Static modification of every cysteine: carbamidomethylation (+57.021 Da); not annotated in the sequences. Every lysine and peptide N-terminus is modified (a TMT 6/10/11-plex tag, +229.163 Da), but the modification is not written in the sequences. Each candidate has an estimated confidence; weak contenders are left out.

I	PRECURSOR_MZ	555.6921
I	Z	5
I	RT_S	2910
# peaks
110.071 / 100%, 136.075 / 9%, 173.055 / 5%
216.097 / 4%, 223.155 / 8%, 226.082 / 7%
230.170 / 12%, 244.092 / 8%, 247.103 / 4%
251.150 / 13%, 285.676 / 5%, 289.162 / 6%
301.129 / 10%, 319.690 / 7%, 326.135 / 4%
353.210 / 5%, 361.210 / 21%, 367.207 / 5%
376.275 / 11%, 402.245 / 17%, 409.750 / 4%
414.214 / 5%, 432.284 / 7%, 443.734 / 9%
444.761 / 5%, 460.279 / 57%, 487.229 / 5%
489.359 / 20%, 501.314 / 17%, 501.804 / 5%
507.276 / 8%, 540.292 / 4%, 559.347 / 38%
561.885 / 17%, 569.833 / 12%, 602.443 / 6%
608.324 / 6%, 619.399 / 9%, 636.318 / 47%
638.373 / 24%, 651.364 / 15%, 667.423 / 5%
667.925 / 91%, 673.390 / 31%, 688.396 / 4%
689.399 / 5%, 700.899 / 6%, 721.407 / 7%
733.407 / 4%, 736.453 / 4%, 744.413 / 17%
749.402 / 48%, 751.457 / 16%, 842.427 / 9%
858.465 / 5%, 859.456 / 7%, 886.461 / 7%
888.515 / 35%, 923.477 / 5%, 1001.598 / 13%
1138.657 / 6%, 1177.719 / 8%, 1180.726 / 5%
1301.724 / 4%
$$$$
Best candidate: MVVNEGADGGQSVYHIHLHVLGGR
Est. probability: 99%
Modified residues: only the fixed ones | Elemental formula: C118[13C]4H193N36[15N]O35S | Monoisotopic mass: 2773.4285 Da | Mass error: -1.6 ppm | Explained intensity: 60% | Bonds covered: 16 of 23 | Precursor neutral mass: 2773.424 Da | Stretches of unproven order: E5-G6, A7-Q11, G22-R24
Explained peaks: 289.162 = y3+, 402.245 = y4+, 501.314 = y5+, 638.373 = y6+, 319.690 = y6++, 751.457 = y7+, 888.515 = y8+, 444.761 = y8++, 1001.598 = y9+, 1138.657 = y10+, 569.833 = y10++, 1301.724 = y11+, 651.364 = y11++, 700.899 = y12++, 744.413 = y13++, 361.210 = b1+, 460.279 = b2+, 559.347 = b3+, 673.390 = b4+, 859.456 = b6+, 842.427 = b6-NH3+, 432.284 = a2+, 173.055 = int(DG), 216.097 = int(QS), 223.155 = int(HI-CO), 226.082 = int(NE-H2O), 244.092 = int(NE), 251.150 = int(HI), 301.129 = int(YH), 414.214 = int(YHI), 487.229 = int(SVYH), 110.071 = imm H, 136.075 = imm Y, 230.170 = whole tag
Likely also present: NYELHPDKYILK (4+, m/z 555.83): 376.275 = y1+, 489.359 = y2+, 507.276 = b2+, 602.443 = y3+, 636.318 = b3+, 749.402 = b4+, 886.461 = b5+

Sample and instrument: Species: Mus musculus. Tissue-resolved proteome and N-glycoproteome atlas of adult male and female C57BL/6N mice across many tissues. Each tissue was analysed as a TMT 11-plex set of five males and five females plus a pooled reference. Conditions of this sample: strain: C57BL/6N; sex: male and female mixed in TMT set. The digestion used trypsin. Fragmentation: HCD; instrument: Orbitrap Exploris 240.